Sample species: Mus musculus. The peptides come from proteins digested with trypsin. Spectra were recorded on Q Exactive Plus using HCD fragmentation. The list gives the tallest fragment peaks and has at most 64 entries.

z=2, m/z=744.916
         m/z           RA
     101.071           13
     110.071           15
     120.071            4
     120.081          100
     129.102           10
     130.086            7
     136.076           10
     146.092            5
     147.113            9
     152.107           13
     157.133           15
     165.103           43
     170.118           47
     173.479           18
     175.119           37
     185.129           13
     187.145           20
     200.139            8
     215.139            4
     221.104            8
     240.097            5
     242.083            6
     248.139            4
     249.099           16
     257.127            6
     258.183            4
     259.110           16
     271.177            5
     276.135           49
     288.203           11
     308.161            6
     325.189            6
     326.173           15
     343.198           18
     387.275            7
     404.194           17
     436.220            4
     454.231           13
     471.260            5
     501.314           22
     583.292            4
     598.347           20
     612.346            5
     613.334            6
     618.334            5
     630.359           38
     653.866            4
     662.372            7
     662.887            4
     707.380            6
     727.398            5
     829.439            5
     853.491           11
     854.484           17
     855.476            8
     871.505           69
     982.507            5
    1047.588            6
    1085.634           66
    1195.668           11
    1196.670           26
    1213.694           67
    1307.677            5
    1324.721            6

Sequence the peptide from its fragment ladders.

Precursor m/z = 744.916, charge = 2+, neutral mass = 1487.817 Da.

y ions read from the C-terminal end; the starting point is water plus a proton (19.018):
y1 175.119: +156.101 = R
y2 288.203: +113.084 = L/I
y3 387.275: +99.072 = V
y4 501.314: +114.039 = N
y5 630.359: +129.045 = E
y7 871.505: +241.146 = maybe L/I + Q; order not shown
y(n) 1085.634: +214.129 = maybe L/I + T; order not shown
y(n) 1213.694: +128.060 = Q
The gap from the last y ion to the whole peptide (MH+) is 275.13, which corresponds to maybe F + Q, or K + M(+15.99); order not shown

Starting from a proton (1.007), the b series reads from the N-terminus:
b2 276.135: +275.128 = maybe F + Q, or K + M(+15.99); order not shown
b3 404.194: +128.059 = Q

Together the steps give {275.128}Q{214.129}{241.146}ENVLR, with each open stretch written as its mass. L is written for L/I.

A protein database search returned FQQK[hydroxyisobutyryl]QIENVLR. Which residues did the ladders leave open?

Gap 275.128 -> FQ (275.127)
Gap 214.129 -> K[hydroxyisobutyryl] (214.132)
Gap 241.146 -> QI (241.143)
Total: 1487.810 Da calculated, 1487.817 Da from the precursor.

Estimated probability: 0.90
Assigned peaks: immonium F at 120.081, y7 at 871.505, y9 at 1213.694, y8 at 1085.634, b2 at 276.135, y5 at 630.359, y1 at 175.119, y9-NH3 at 1196.670, y4 at 501.314, y9-H2O(2+) at 598.347, QK[hydroxyisobutyryl] internal at 343.198, y7-NH3 at 854.484, b3 at 404.194, b2-NH3 at 259.110, immonium Q at 101.071, y7-H2O at 853.491, y2 at 288.203, y10-H2O(2+) at 662.372, y3 at 387.275, y5-NH3 at 613.334, QQ internal at 257.127, y10-NH3 at 1324.721, QQK[hydroxyisobutyryl] internal at 471.260, y2-NH3 at 271.177, y5-H2O at 612.346, a2 at 248.139